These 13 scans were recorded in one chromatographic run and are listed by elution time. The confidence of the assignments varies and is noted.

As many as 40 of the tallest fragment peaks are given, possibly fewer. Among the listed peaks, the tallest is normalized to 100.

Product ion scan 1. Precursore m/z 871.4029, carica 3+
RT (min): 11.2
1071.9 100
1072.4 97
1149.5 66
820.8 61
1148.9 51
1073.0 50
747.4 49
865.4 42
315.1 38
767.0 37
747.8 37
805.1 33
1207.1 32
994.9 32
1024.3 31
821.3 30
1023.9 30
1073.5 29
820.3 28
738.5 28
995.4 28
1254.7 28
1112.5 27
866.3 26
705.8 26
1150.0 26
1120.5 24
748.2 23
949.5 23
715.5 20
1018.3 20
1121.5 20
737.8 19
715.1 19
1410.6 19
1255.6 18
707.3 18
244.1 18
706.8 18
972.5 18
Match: KADGPPGPHDGGDRPSAEARQDAYF at M+1
Probability: 0.90
Also possible: n/a
Elemental formula: C111H163N35O39
Theoretical neutral mass: 2610.1847 Da
Source protein: TBC1 domain family member 10B (TBC1D10B, Q4KMP7)
Neutral mass: 2611.187 Da (M+1 peak)
Identified fragments:
1071.9 100 y(20)++
1072.4 97 unknown
1149.5 66 y(22)++
820.8 61 y(15)++
1148.9 51 unknown
1073.0 50 unknown
747.4 49 y(21)+++
865.4 42 parent-H2O+++
315.1 38 b(3)
767.0 37 unknown
747.8 37 unknown
805.1 33 y(23)+++
1207.1 32 unknown
994.9 32 y(18)++
1024.3 31 unknown
821.3 30 unknown
1023.9 30 y(19)++
1073.5 29 unknown
820.3 28 unknown
738.5 28 unknown
995.4 28 unknown
1254.7 28 y(11)
1112.5 27 unknown
866.3 26 unknown
705.8 26 y(12)++
1150.0 26 unknown
1120.5 24 y(21)++
748.2 23 unknown
949.5 23 unknown
715.5 20 unknown
1018.3 20 unknown
1121.5 20 unknown
737.8 19 unknown
715.1 19 y(20)+++
1410.6 19 y(12)
1255.6 18 y(11) isotope
707.3 18 unknown
244.1 18 unknown
706.8 18 unknown
972.5 18 b(10)

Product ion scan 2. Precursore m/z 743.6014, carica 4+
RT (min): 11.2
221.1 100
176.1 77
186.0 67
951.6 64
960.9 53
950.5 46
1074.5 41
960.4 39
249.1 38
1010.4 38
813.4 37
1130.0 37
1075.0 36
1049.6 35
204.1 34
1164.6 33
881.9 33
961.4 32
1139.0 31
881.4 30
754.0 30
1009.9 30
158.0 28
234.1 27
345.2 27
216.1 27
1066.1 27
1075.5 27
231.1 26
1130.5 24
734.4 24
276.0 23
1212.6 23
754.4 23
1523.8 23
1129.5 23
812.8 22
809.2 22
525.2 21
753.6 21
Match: FTNANFQEVSAHTSSGKDVSETRGSEGK at M+1
Probability: 0.90
Also possible: n/a
Elemental formula: C123H192N38O48
Theoretical neutral mass: 2969.3751 Da
Source protein: Protein AF-10 (MLLT10, P55197)
Neutral mass: 2970.376 Da (M+1 peak)
Identified fragments:
221.1 100 a(2)
176.1 77 unknown
186.0 67 y(2)-H2O
951.6 64 y(19)-H2O++
960.9 53 y(19)++
950.5 46 y(9)
1074.5 41 y(21)++
960.4 39 unknown
249.1 38 b(2)
1010.4 38 y(20)++
813.4 37 unknown
1130.0 37 unknown
1075.0 36 unknown
1049.6 35 y(10)
204.1 34 y(2)
1164.6 33 y(11)
881.9 33 y(17)++
961.4 32 unknown
1139.0 31 unknown
881.4 30 unknown
754.0 30 unknown
1009.9 30 unknown
158.0 28 unknown
234.1 27 unknown
345.2 27 b(3)-H2O
216.1 27 unknown
1066.1 27 unknown
1075.5 27 unknown
231.1 26 b(2)-H2O
1130.5 24 unknown
734.4 24 y(7)
276.0 23 unknown
1212.6 23 unknown
754.4 23 unknown
1523.8 23 y(15)
1129.5 23 y(22)-H2O++
812.8 22 y(16)++
809.2 22 unknown
525.2 21 y(10)++
753.6 21 y(15)-H2O++ or y(22)-H2O+++

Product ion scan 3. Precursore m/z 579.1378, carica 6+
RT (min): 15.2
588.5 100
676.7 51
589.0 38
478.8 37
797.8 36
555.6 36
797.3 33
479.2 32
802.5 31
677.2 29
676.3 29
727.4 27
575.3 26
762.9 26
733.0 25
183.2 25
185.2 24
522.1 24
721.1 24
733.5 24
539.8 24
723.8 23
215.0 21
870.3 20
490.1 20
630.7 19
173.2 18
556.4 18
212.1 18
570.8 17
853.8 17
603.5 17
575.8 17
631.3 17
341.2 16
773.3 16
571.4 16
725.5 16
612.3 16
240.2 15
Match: LKHQKEAEEEELEIPPQYQAGGSGIHRPVAK at M+1
Probability: 0.90
Also possible: n/a
Elemental formula: C152H242N44O49
Theoretical neutral mass: 3467.7797 Da
Source protein: RRP12-like protein (RRP12, Q5JTH9)
Neutral mass: 3468.783 Da (M+1 peak)
Identified fragments:
588.5 100 y(17)+++
676.7 51 b(11)++
589.0 38 unknown
478.8 37 unknown
797.8 36 unknown
555.6 36 unknown
797.3 33 b(13)++
479.2 32 unknown
802.5 31 y(7)-H2O
677.2 29 b(17)+++
676.3 29 unknown
727.4 27 unknown
575.3 26 y(12)++
762.9 26 unknown
733.0 25 b(12)++
183.2 25 unknown
185.2 24 unknown
522.1 24 unknown
721.1 24 y(14)++
733.5 24 unknown
539.8 24 y(11)++
723.8 23 unknown
215.0 21 unknown
870.3 20 unknown
490.1 20 unknown
630.7 19 unknown
173.2 18 unknown
556.4 18 unknown
212.1 18 unknown
570.8 17 unknown
853.8 17 b(14)++
603.5 17 unknown
575.8 17 unknown
631.3 17 unknown
341.2 16 unknown
773.3 16 unknown
571.4 16 unknown
725.5 16 unknown
612.3 16 unknown
240.2 15 unknown

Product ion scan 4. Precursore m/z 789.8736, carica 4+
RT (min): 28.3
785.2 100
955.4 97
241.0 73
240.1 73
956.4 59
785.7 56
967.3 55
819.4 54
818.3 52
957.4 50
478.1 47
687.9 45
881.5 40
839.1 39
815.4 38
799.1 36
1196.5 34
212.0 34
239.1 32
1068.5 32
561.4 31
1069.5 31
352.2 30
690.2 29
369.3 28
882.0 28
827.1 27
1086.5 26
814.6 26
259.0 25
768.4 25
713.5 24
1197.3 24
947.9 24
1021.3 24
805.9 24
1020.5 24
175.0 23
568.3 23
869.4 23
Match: QQEEEAAAQMKEKEESIQLHQEAWER at M+1
Probability: 0.99
Also possible: n/a
Elemental formula: C132H207N39O49S
Theoretical neutral mass: 3154.4626 Da
Source protein: Regulator of nonsense transcripts 2 (UPF2, Q9HAU5)
Neutral mass: 3155.465 Da (M+1 peak)
Identified fragments:
785.2 100 parent-H2O++++
955.4 97 y(7)
241.0 73 unknown
240.1 73 unknown
956.4 59 unknown
785.7 56 unknown
967.3 55 y(24)+++ or b(9)-H2O
819.4 54 unknown
818.3 52 y(6)
957.4 50 unknown
478.1 47 unknown
687.9 45 unknown
881.5 40 unknown
839.1 39 unknown
815.4 38 unknown
799.1 36 unknown
1196.5 34 y(9)
212.0 34 unknown
239.1 32 b(2)-H2O
1068.5 32 y(8)
561.4 31 y(4)
1069.5 31 unknown
352.2 30 unknown
690.2 29 y(5)
369.3 28 unknown
882.0 28 unknown
827.1 27 unknown
1086.5 26 y(17)++
814.6 26 y(20)+++
259.0 25 unknown
768.4 25 unknown
713.5 24 unknown
1197.3 24 unknown
947.9 24 y(15)-NH3++ or y(15)-H2O++
1021.3 24 unknown
805.9 24 unknown
1020.5 24 y(16)++
175.0 23 y(1)
568.3 23 unknown
869.4 23 unknown

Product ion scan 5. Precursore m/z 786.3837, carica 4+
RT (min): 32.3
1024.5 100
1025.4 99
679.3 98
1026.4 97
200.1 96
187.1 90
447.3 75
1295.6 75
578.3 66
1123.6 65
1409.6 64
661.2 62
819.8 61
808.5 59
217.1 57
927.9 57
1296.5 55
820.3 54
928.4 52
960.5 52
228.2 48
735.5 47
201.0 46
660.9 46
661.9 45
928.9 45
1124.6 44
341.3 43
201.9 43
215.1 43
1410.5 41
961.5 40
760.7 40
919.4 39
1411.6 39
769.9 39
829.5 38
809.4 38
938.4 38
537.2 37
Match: NLKFQGASNLTLSETQNGDVSEETMGSRK at M+1
Probability: 0.85
Also possible: NLKFQGASNLTLSETQN(deam)GDVSEETMGSRK, probability 0.05
Either deamidation, or the instrument picked a heavier isotope.
Elemental formula: C129H213N39O50S
Theoretical neutral mass: 3140.5044 Da
Source protein: ATP-dependent RNA helicase DDX18 (DDX18, Q9NVP1)
Neutral mass: 3141.506 Da (M+1 peak)
Identified fragments (first sequence):
1024.5 100 y(9)
1025.4 99 unknown
679.3 98 y(6)
1026.4 97 unknown
200.1 96 a(2)
187.1 90 unknown
447.3 75 y(4)
1295.6 75 y(12)
578.3 66 y(5)
1123.6 65 y(10)
1409.6 64 y(13)
661.2 62 unknown
819.8 61 y(15)++
808.5 59 y(7)
217.1 57 unknown
927.9 57 y(17)++
1296.5 55 y(12) isotope
820.3 54 unknown
928.4 52 unknown
960.5 52 b(9)
228.2 48 b(2)
735.5 47 unknown
201.0 46 unknown
660.9 46 unknown
661.9 45 unknown
928.9 45 unknown
1124.6 44 y(10) isotope
341.3 43 unknown
201.9 43 unknown
215.1 43 unknown
1410.5 41 y(13) isotope
961.5 40 b(9) isotope
760.7 40 unknown
919.4 39 unknown
1411.6 39 unknown
769.9 39 unknown
829.5 38 unknown
809.4 38 y(7) isotope
938.4 38 unknown
537.2 37 b(10)++

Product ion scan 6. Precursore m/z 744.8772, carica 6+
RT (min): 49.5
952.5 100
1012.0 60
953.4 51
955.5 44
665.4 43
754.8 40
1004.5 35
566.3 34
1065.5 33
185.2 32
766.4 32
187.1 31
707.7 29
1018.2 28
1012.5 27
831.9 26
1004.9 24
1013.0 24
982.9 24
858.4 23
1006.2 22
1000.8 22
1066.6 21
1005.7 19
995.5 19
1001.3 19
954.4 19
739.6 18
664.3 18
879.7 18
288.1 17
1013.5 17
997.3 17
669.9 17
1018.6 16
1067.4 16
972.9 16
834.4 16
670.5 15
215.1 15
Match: TLANDKHSHKPHPVETSQPSDKTVLDTSYALIGETVNNYR at M+1
Probability: 0.90
Also possible: n/a
Elemental formula: C193H304N56O66
Theoretical neutral mass: 4462.2153 Da
Source protein: Centromere protein C (CENPC, Q03188)
Neutral mass: 4463.220 Da (M+1 peak)
Identified fragments:
952.5 100 y(8)
1012.0 60 unknown
953.4 51 y(8) isotope
955.5 44 b(26)+++
665.4 43 y(5)
754.8 40 unknown
1004.5 35 b(9) or b(18)++
566.3 34 y(4)
1065.5 33 y(9)
185.2 32 unknown
766.4 32 y(6)
187.1 31 a(2)
707.7 29 unknown
1018.2 28 b(28)+++
1012.5 27 unknown
831.9 26 unknown
1004.9 24 unknown
1013.0 24 unknown
982.9 24 unknown
858.4 23 y(15)++
1006.2 22 unknown
1000.8 22 unknown
1066.6 21 y(9) isotope
1005.7 19 unknown
995.5 19 unknown
1001.3 19 unknown
954.4 19 unknown
739.6 18 unknown
664.3 18 unknown
879.7 18 unknown
288.1 17 unknown
1013.5 17 unknown
997.3 17 unknown
669.9 17 unknown
1018.6 16 unknown
1067.4 16 unknown
972.9 16 unknown
834.4 16 unknown
670.5 15 unknown
215.1 15 b(2)

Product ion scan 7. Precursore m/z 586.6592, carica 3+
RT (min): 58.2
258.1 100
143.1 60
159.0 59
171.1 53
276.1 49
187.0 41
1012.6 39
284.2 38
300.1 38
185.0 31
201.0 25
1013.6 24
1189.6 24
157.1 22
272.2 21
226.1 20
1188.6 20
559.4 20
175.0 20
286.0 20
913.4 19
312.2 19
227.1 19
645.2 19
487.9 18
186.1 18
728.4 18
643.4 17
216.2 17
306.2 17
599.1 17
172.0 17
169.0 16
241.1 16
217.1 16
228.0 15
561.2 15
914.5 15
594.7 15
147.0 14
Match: AVLWVSADGLRVVDEK at M+1
Probability: 0.85
Also possible: something else, probability 0.15
Elemental formula: C79H129N21O24
Theoretical neutral mass: 1755.9519 Da
Source protein: Protein numb homolog (NUMB, P49757)
Neutral mass: 1756.956 Da (M+1 peak)
Identified fragments:
258.1 100 y(2)-H2O
143.1 60 a(2)
159.0 59 Imm-W
171.1 53 b(2)
276.1 49 y(2)
187.0 41 unknown
1012.6 39 b(10)
284.2 38 b(3)
300.1 38 unknown
185.0 31 unknown
201.0 25 unknown
1013.6 24 b(10) isotope
1189.6 24 unknown
157.1 22 unknown
272.2 21 unknown
226.1 20 unknown
1188.6 20 y(11)
559.4 20 unknown
175.0 20 unknown
286.0 20 unknown
913.4 19 unknown
312.2 19 unknown
227.1 19 unknown
645.2 19 unknown
487.9 18 unknown
186.1 18 unknown
728.4 18 y(6)-NH3 or y(13)-H2O++
643.4 17 unknown
216.2 17 unknown
306.2 17 y(8)+++
599.1 17 unknown
172.0 17 unknown
169.0 16 unknown
241.1 16 unknown
217.1 16 unknown
228.0 15 unknown
561.2 15 unknown
914.5 15 unknown
594.7 15 y(11)++
147.0 14 y(1)

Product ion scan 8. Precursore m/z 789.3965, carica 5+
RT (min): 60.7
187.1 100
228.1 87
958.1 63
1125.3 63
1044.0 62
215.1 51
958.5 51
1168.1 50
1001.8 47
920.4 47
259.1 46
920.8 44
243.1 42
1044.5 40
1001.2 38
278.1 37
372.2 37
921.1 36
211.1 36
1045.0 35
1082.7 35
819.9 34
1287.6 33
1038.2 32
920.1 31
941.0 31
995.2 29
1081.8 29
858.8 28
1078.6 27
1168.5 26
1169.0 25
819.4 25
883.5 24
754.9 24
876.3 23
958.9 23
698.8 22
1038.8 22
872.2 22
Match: VQTLEELEELGKEEC(cam)FQNKELPRPVLEGQQSER at M+1
Probability: 0.45
Also possible: VQTLEELEELGKEEC(cam)FQN(deam)KELPRPVLEGQQSER, probability 0.40; something else, probability 0.15
Either deamidation, or the instrument picked a heavier isotope.
Source protein: U3 small nucleolar RNA-associated protein 14 homolog A (UTP14A, Q9BVJ6)
Neutral mass: 3941.946 Da (M+1 peak)
Identified fragments (first sequence):
187.1 100 unknown
228.1 87 b(2)
958.1 63 y(24)+++
1125.3 63 unknown
1044.0 62 y(26)+++
215.1 51 unknown
958.5 51 unknown
1168.1 50 unknown
1001.8 47 unknown
920.4 47 y(23)+++
259.1 46 unknown
920.8 44 unknown
243.1 42 unknown
1044.5 40 unknown
1001.2 38 y(25)+++
278.1 37 unknown
372.2 37 unknown
921.1 36 unknown
211.1 36 unknown
1045.0 35 unknown
1082.7 35 unknown
819.9 34 unknown
1287.6 33 y(21)++
1038.2 32 unknown
920.1 31 unknown
941.0 31 y(16)++
995.2 29 unknown
1081.8 29 y(27)+++
858.8 28 y(21)+++
1078.6 27 unknown
1168.5 26 unknown
1169.0 25 unknown
819.4 25 y(14)++
883.5 24 y(15)++
754.9 24 y(13)++
876.3 23 b(22)-H2O+++
958.9 23 unknown
698.8 22 y(12)++
1038.8 22 unknown
872.2 22 unknown

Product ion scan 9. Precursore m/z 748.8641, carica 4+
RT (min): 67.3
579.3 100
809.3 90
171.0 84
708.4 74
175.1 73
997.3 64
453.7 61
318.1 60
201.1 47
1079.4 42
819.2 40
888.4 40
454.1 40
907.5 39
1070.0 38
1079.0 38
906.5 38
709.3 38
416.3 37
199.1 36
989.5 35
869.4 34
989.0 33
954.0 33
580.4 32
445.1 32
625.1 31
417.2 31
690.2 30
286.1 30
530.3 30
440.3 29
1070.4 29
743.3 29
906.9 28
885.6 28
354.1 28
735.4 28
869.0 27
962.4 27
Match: IGFFNQQYAEQLRMEETPTEYLQR at M+1
Probability: 0.90
Also possible: n/a
Elemental formula: C133H199N35O42S
Theoretical neutral mass: 2990.4233 Da
Source protein: ATP-binding cassette sub-family F member 1 (ABCF1, Q8NE71)
Neutral mass: 2991.427 Da (M+1 peak)
Identified fragments:
579.3 100 y(4) or b(5)
809.3 90 y(6)
171.0 84 b(2)
708.4 74 y(5)
175.1 73 y(1)
997.3 64 y(16)++
453.7 61 y(7)++
318.1 60 b(3)
201.1 47 unknown
1079.4 42 y(17)++
819.2 40 unknown
888.4 40 unknown
454.1 40 unknown
907.5 39 unknown
1070.0 38 unknown
1079.0 38 unknown
906.5 38 y(7)
709.3 38 y(5) isotope
416.3 37 y(3)
199.1 36 unknown
989.5 35 unknown
869.4 34 unknown
989.0 33 unknown
954.0 33 unknown
580.4 32 unknown
445.1 32 unknown
625.1 31 unknown
417.2 31 unknown
690.2 30 b(6)-NH3 or y(5)-H2O
286.1 30 y(2)-NH3
530.3 30 unknown
440.3 29 unknown
1070.4 29 y(17)-NH3++ or y(17)-H2O++
743.3 29 unknown
906.9 28 unknown
885.6 28 unknown
354.1 28 b(6)++
735.4 28 unknown
869.0 27 unknown
962.4 27 y(15)++

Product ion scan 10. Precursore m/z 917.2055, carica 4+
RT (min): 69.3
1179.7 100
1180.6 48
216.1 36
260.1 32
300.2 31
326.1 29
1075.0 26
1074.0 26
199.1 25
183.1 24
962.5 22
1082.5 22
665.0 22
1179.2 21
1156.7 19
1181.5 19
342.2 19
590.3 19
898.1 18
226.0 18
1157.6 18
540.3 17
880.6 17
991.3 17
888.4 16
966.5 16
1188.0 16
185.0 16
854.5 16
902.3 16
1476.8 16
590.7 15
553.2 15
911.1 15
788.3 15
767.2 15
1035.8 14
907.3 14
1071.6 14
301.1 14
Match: NTDLDLDKKIPEDYC(cam)PLDVQIPSDLEGSAYIK at M+1
Probability: 0.90
Also possible: n/a
Elemental formula: C161H254N38O57S
Theoretical neutral mass: 3663.7866 Da
Source protein: Mediator of RNA polymerase II transcription subunit 17 (MED17, Q9NVC6)
Neutral mass: 3664.793 Da (M+1 peak)
Identified fragments:
1179.7 100 y(11)
1180.6 48 y(11) isotope
216.1 36 b(2)
260.1 32 y(2)
300.2 31 unknown
326.1 29 unknown
1075.0 26 unknown
1074.0 26 b(18)++
199.1 25 b(2)-NH3
183.1 24 unknown
962.5 22 unknown
1082.5 22 y(10)
665.0 22 unknown
1179.2 21 unknown
1156.7 19 b(10)
1181.5 19 unknown
342.2 19 unknown
590.3 19 y(11)++
898.1 18 unknown
226.0 18 unknown
1157.6 18 b(10) isotope
540.3 17 unknown
880.6 17 y(8)
991.3 17 unknown
888.4 16 unknown
966.5 16 unknown
1188.0 16 unknown
185.0 16 unknown
854.5 16 unknown
902.3 16 unknown
1476.8 16 unknown
590.7 15 unknown
553.2 15 unknown
911.1 15 b(15)++
788.3 15 unknown
767.2 15 y(7)
1035.8 14 unknown
907.3 14 unknown
1071.6 14 unknown
301.1 14 unknown

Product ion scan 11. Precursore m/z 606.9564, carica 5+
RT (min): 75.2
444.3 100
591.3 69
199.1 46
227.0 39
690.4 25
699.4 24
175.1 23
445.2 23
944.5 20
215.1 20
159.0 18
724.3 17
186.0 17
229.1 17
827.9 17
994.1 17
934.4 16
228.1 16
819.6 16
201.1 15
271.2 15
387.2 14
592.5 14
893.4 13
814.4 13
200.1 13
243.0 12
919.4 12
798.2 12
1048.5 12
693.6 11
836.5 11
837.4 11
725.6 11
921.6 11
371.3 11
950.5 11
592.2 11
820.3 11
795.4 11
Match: ILELLRPDPNTGKVHTLLTVEVFGVIR at M+1
Probability: 0.90
Also possible: n/a
Elemental formula: C139H233N37O38
Theoretical neutral mass: 3028.7437 Da
Source protein: Splicing factor 3B subunit 3 (SF3B3, Q15393)
Neutral mass: 3029.746 Da (M+1 peak)
Identified fragments:
444.3 100 y(4)
591.3 69 y(5)
199.1 46 a(2)
227.0 39 b(2)
690.4 25 y(6)
699.4 24 unknown
175.1 23 y(1)
445.2 23 y(4) isotope
944.5 20 unknown
215.1 20 unknown
159.0 18 unknown
724.3 17 b(13)++
186.0 17 unknown
229.1 17 unknown
827.9 17 unknown
994.1 17 unknown
934.4 16 unknown
228.1 16 unknown
819.6 16 unknown
201.1 15 unknown
271.2 15 y(2)-NH3
387.2 14 y(3)
592.5 14 unknown
893.4 13 b(16)++
814.4 13 unknown
200.1 13 unknown
243.0 12 unknown
919.4 12 unknown
798.2 12 unknown
1048.5 12 unknown
693.6 11 unknown
836.5 11 unknown
837.4 11 unknown
725.6 11 unknown
921.6 11 unknown
371.3 11 unknown
950.5 11 b(8)
592.2 11 y(5) isotope
820.3 11 unknown
795.4 11 unknown

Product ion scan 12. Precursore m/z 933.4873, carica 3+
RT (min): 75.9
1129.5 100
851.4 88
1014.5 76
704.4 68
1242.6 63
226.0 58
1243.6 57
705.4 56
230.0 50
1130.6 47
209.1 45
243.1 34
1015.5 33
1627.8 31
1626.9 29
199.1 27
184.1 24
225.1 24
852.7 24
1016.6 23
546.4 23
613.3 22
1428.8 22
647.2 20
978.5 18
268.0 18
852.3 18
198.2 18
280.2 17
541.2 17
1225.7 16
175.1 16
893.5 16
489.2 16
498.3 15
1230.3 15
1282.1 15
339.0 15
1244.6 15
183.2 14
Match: NKPLS(ph)PIKLTPTSVLDYFGTGSVQR
Probability: 0.85
Also possible: NKPLSPIKLT(ph)PTSVLDYFGTGSVQR, probability 0.05
These differ only in where the modification sits.
Elemental formula: C123H201N32O40P
Theoretical neutral mass: 2797.4415 Da
Mass error: -0.5 ppm
Source protein: Replication factor C subunit 1 (RFC1, P35251)
Neutral mass: 2797.440 Da
Identified fragments (first sequence):
1129.5 100 y(10)
851.4 88 y(8)
1014.5 76 y(9)
704.4 68 y(7)
1242.6 63 y(11)
226.0 58 b(2)-NH3
1243.6 57 y(11) isotope
705.4 56 unknown
230.0 50 unknown
1130.6 47 y(10) isotope
209.1 45 unknown
243.1 34 b(2)
1015.5 33 y(9) isotope
1627.8 31 y(15) isotope
1626.9 29 y(15)
199.1 27 unknown
184.1 24 unknown
225.1 24 b(2)-H2O
852.7 24 unknown
1016.6 23 unknown
546.4 23 y(5)
613.3 22 unknown
1428.8 22 y(13)
647.2 20 y(6)
978.5 18 unknown
268.0 18 unknown
852.3 18 y(8) isotope
198.2 18 unknown
280.2 17 unknown
541.2 17 unknown
1225.7 16 y(11)-NH3
175.1 16 y(1)
893.5 16 unknown
489.2 16 y(4)
498.3 15 unknown
1230.3 15 y(22)++
1282.1 15 unknown
339.0 15 unknown
1244.6 15 unknown
183.2 14 unknown

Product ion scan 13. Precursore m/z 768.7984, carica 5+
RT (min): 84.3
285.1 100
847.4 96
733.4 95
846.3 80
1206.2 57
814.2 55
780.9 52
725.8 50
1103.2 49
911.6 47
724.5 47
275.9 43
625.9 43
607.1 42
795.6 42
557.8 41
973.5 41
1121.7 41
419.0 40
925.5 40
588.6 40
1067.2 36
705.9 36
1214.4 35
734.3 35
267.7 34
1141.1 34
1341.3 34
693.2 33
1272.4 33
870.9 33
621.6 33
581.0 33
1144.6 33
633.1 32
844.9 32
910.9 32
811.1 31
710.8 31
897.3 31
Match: FHFSQSLTVIHDFLFSLKESPEKFQIEANFPR at M+1
Probability: 0.85
Also possible: something else, probability 0.15
Elemental formula: C181H264N44O49
Theoretical neutral mass: 3837.9519 Da
Source protein: FAS-associated factor 2 (FAF2, Q96CS3)
Neutral mass: 3838.956 Da (M+1 peak)
Identified fragments:
285.1 100 b(2)
847.4 96 b(7)
733.4 95 y(6)
846.3 80 unknown
1206.2 57 unknown
814.2 55 unknown
780.9 52 unknown
725.8 50 unknown
1103.2 49 b(28)+++
911.6 47 unknown
724.5 47 unknown
275.9 43 unknown
625.9 43 unknown
607.1 42 unknown
795.6 42 unknown
557.8 41 unknown
973.5 41 unknown
1121.7 41 y(9)
419.0 40 unknown
925.5 40 unknown
588.6 40 unknown
1067.2 36 unknown
705.9 36 unknown
1214.4 35 y(20)++
734.3 35 unknown
267.7 34 unknown
1141.1 34 y(19)++ or b(29)+++
1341.3 34 unknown
693.2 33 unknown
1272.4 33 unknown
870.9 33 unknown
621.6 33 unknown
581.0 33 b(10)++
1144.6 33 unknown
633.1 32 unknown
844.9 32 unknown
910.9 32 unknown
811.1 31 unknown
710.8 31 unknown
897.3 31 unknown

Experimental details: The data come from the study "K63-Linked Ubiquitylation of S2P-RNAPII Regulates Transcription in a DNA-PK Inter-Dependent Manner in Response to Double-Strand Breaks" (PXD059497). The material is from Homo sapiens. Cell lysis, immunoprecipitation with anti-S2P-RNAPII or IgG, on-bead digestion; EvoSep ONE LC coupled to Orbitrap Fusion Lumos with FAIMS Pro, label-free quantitation. The sample: strain: U2OS; material: cell lysate immunoprecipitate; treatment: neocarzinostatin; time: 2 h; antibody: control IgG; extract: immunoprecipitation, on-bead digestion. The enzyme used for digestion was trypsin. The peptide ions were fragmented by HCD; the mass spectrometer was Orbitrap Fusion Lumos. Fragments were measured at unit resolution, so match them within 0.5 m/z.